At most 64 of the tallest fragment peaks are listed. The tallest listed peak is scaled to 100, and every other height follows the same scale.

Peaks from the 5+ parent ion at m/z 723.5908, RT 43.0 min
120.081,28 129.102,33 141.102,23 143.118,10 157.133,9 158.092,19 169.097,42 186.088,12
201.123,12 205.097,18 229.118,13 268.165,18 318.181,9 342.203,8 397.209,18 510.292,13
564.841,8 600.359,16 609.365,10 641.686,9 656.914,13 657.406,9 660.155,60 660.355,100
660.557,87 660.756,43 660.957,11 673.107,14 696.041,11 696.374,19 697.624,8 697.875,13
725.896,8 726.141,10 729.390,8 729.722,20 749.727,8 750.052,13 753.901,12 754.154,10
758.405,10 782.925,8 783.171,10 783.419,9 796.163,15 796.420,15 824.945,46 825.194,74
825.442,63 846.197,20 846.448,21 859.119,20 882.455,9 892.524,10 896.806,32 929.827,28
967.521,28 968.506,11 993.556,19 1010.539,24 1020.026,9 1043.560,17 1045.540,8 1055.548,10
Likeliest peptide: FGIPAVELVLTNLHAGGKFGQGAYKYSGGLHGVGAK
Probability: 0.90
Modified residues: none | Elemental formula: C167H257N45O45 | Calculated mass: 3612.9205 Da | Error: -0.8 ppm | Backbone bonds with an ion: 12 of 35 | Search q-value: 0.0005 | Protein match: DNA gyrase subunit B (gyrB, B2URM5) | Residues: 101-136 | Taxon: Akkermansia muciniphila | Stretches of unproven order: F1-G2, P4-A5, T11-L13, G16-K25, Y26-K36
Explained peaks:
120.081: imm(F)
129.102: y1-H2O
186.088: internal AGG
201.123: y2-NH3
205.097: b2
268.165: internal GIP
318.181: b3
342.203: internal VEL
397.209: internal PAVE
510.292: internal PAVEL
609.365: internal PAVELV
660.155: y33^5
660.355: y33^5 isotope
660.557: y33^5 2nd isotope
660.756: y33^5 3rd isotope
696.374: b7-H2O
749.727: y23+++
859.119: y26+++
896.806: y27+++
929.827: y28+++
967.521: y29+++
1010.539: y30+++
1020.026: y21++
1043.560: y31+++
1045.540: y11
1055.548: y22++

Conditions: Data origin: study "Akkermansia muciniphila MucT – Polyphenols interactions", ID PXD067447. Sample organism: Akkermansia muciniphila ATCC BAA-835. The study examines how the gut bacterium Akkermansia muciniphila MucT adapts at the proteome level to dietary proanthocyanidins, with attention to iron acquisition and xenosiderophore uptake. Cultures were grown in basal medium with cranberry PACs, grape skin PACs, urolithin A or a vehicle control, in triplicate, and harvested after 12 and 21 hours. Conditions of this sample: strain: MucT (ATCC BAA-835); material: cells; medium: basal medium; treatment: vehicle control; time: 21 h. The proteins underwent trypsin digestion. For these measurements the instrument was Orbitrap Exploris 480 and fragmentation was done by HCD.